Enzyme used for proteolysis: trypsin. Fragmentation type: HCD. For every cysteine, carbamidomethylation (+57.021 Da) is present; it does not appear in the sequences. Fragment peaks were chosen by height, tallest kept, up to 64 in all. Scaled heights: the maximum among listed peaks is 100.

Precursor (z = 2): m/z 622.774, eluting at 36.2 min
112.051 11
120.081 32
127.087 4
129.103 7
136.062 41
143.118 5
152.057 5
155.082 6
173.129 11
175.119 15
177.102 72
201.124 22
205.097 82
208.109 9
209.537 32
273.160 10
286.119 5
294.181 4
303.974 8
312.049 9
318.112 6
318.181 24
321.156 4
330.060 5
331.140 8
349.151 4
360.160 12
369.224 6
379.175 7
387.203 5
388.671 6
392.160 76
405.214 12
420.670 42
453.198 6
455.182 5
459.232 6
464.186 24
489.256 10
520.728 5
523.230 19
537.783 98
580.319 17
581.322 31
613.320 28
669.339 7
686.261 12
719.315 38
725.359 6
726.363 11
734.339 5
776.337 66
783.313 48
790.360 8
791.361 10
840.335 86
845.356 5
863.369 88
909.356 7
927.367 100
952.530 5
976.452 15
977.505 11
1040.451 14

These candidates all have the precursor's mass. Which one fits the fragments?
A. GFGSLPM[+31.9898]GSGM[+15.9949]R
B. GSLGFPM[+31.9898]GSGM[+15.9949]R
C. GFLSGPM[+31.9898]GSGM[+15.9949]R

Answer C: GFLSGPM[+31.9898]GSGM[+15.9949]R.

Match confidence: 90%
Peak annotations: 927.367 (y9), 863.369 (y9-CH4SO), 840.335 (y8), 205.097 (b2), 392.160 (y7++), 177.102 (a2), 776.337 (y8-CH4SO), 783.313 (y7), 420.670 (y8++), 719.315 (y7-CH4SO), 120.081 (imm. F), 464.186 (y9++), 318.181 (b3), 201.124 (LS internal), 523.230 (y5), 175.119 (y1), 976.452 (y10-CH4SO), 1040.451 (y10), 686.261 (y6), 360.160 (y7-CH4SO++), 405.214 (b4), 173.129 (LS-CO internal), 379.175 (y3), 909.356 (y9-H2O), 388.671 (y8-CH4SO++), 318.112 (GPM[+31.9898] internal), 459.232 (y5-CH4SO), 155.082 (GP internal), 520.728 (y10++), 455.182 (y9-H2O++), 387.203 (b4-H2O), 127.087 (GP-CO internal)